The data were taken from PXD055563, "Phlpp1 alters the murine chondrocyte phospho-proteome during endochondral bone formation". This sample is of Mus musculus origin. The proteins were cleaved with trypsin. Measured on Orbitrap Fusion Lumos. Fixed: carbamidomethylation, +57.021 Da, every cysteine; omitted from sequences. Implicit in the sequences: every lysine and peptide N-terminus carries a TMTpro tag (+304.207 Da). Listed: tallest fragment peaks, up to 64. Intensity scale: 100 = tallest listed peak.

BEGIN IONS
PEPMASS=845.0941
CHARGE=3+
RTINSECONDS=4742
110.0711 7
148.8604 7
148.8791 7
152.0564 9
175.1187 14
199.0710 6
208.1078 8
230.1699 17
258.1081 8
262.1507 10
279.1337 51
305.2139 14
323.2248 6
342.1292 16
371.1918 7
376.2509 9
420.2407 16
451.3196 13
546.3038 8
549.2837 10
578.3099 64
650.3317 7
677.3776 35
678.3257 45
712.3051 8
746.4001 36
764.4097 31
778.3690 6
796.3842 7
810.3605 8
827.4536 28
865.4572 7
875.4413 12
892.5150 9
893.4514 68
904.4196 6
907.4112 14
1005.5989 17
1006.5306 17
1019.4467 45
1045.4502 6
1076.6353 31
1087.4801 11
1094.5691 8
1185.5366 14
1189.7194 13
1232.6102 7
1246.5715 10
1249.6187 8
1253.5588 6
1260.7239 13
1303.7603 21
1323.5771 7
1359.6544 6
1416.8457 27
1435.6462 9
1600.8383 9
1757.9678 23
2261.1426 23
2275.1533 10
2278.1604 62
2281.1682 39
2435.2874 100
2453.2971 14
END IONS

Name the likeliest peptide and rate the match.
- DEEPEDINIAIS(ph)KESR (0.90)
- DEEPEDINIAISKES(ph)R (0.10)

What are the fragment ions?
y1 = 175.1187, y2 = 262.1507, whole tag = 305.2139, internal PED = 342.1292, b1 = 420.2407, b2 = 549.2837, a3 = 650.3317, b3 = 678.3257, y5-H3PO4 = 892.5150, b5 = 904.4196, y6-H3PO4 = 1005.5989, b6 = 1019.4467, y7-H3PO4 = 1076.6353, y8-H3PO4 = 1189.7194, b8 = 1246.5715, y9-H3PO4 = 1303.7603, b9 = 1359.6544, y10-H3PO4 = 1416.8457, y13-H3PO4 = 1757.9678

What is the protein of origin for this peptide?
Keratinocyte-associated transmembrane protein 2 (Kct2, Q8K201), residues 154 to 169; the same sequence is also encoded elsewhere (other genes: 1).

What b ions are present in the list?
b1, b2, b3, b5, b6, b8 and b9.

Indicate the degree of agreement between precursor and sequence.
m/z (calc) = 845.0941; error = 0.0 ppm.

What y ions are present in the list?
y1 and y2.